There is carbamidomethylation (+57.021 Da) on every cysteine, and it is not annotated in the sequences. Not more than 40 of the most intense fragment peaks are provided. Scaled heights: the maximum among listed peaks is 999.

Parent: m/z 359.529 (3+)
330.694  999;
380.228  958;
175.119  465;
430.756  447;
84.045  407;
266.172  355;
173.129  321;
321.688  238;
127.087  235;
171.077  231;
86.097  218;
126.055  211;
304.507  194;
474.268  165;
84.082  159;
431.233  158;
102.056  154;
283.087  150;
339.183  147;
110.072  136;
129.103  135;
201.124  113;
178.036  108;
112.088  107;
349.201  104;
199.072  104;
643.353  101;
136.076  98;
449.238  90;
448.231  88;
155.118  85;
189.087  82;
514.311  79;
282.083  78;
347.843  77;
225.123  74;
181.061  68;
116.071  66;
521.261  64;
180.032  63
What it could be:
  ESTVESIRR | 0.99
PTMs: none
Formula: C43H77N15O17
Explained intensity: 65%
Backbone bonds with an ion: 6 of 8
Source protein: Putative Peptidase M16 (NITINOP_1497, A0A0S4KTF4)
Location: 217-225
Protein's organism: Candidatus Nitrospira
Fragment assignments: 175.119 (y1) | 266.172 (y4^2+) | 330.694 (y5^2+) | 380.228 (y6^2+) | 430.756 (y7^2+) | 474.268 (y8^2+) | 514.311 (y4-NH3) | 643.353 (y5-NH3) | 321.688 (y5-H2O^2+) | 199.072 (b2-H2O) | 102.056 (a1) | 189.087 (a2) | 173.129 (internal TV-CO) | 201.124 (internal TV) | 84.045 (E-H2O immonium) | 86.097 (L/I immonium) | 112.088 (R-NH3 immonium)

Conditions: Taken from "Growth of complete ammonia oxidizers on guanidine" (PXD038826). The origin of the sample is Candidatus Nitrospira inopinata. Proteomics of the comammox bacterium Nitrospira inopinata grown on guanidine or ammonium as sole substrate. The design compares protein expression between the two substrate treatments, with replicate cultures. Cleaved with trypsin. Run on Q Exactive HF, fragmented with HCD.